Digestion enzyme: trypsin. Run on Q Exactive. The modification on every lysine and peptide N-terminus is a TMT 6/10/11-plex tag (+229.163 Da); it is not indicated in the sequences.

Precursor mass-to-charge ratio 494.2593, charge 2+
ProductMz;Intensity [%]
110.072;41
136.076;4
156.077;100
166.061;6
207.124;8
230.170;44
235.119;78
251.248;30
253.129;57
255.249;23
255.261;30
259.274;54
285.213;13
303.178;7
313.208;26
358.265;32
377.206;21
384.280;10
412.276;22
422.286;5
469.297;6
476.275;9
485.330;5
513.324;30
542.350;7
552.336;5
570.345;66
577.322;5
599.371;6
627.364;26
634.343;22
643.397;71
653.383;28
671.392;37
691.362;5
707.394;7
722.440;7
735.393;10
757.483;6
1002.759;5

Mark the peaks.
110.072 -> immonium H, 156.077 -> y1, 230.170 -> whole tag, 235.119 -> y2-H2O, 253.129 -> y2, 377.206 -> b1, 412.276 -> b2-CH4SO, 476.275 -> b2, 513.324 -> b3-CH4SO, 570.345 -> b4-CH4SO, 577.322 -> b3, 634.343 -> b4, 671.392 -> b5-CH4SO, 707.394 -> a5, 735.393 -> b5

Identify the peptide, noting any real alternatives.
M(+15.99)VTGTPH [almost certain]

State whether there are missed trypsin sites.
Missed sites: 0.

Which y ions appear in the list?
y1 and y2.

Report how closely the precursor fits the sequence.
Theory gives m/z 494.2602; the error is then -1.8 ppm.